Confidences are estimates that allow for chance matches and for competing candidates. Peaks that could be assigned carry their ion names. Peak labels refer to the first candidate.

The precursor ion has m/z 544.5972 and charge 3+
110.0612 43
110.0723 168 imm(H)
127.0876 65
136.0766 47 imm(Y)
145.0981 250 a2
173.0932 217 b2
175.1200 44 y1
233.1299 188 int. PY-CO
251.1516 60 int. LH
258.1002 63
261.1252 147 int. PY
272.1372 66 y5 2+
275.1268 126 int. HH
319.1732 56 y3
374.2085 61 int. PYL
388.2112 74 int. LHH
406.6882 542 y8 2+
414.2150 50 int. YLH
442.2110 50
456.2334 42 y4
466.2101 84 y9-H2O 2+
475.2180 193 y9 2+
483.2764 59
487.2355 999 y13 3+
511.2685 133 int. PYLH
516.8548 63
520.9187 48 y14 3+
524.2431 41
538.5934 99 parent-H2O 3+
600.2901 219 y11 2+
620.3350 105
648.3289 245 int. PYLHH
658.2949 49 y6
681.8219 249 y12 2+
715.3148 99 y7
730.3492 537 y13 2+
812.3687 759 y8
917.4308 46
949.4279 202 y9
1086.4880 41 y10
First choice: ATPYLHHPGDSHSGR (very strong)
Matched intensity: 92%; Bonds covered: 13 of 14; Species: Homo sapiens; Residues the ladder does not order: S13-G14

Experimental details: Organism of origin: Homo sapiens. Precursors were fragmented using HCD.